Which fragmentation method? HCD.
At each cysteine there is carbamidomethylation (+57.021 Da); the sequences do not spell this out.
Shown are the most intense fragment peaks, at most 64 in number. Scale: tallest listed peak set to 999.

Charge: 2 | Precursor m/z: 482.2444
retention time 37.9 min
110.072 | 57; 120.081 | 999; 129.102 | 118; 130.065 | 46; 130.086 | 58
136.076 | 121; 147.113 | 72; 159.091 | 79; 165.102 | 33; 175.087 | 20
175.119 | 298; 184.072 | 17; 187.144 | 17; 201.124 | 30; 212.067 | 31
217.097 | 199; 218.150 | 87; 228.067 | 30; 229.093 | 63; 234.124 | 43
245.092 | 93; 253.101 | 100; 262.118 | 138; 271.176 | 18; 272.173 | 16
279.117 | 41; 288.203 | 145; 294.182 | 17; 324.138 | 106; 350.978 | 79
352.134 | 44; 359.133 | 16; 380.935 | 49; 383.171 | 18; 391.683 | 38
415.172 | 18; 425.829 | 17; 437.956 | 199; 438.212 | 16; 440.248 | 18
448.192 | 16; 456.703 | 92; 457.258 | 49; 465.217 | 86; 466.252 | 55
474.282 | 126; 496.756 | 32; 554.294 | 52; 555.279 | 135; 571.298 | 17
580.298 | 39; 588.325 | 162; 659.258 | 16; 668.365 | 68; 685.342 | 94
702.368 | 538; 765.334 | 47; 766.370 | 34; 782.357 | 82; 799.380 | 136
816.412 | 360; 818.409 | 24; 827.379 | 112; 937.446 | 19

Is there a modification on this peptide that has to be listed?
None to report.

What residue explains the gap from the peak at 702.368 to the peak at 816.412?
Between the peaks lies a gap of 114.044, matching asparagine (N), for which the residue mass is 114.043.

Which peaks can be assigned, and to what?
120.081 Imm-F; 159.091 Imm-W; 175.119 y1; 229.093 int NN; 234.124 a2; 245.092 b2-NH3; 262.118 b2; 271.176 y2-NH3; 288.203 y2; 359.133 b3-NH3; 415.172 int NNW; 457.258 y3-NH3; 474.282 y3; 571.298 y4-NH3; 588.325 y4; 659.258 b5-NH3; 685.342 y5-NH3; 702.368 y5; 799.380 y6-NH3; 816.412 y6

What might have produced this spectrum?
FNNNWLR 0.99

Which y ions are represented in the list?
y1, y2, y3, y4, y5 and y6.

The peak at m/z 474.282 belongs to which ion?
m/z 474.282, ion y3, the last 3 residues (WLR), charge 1+.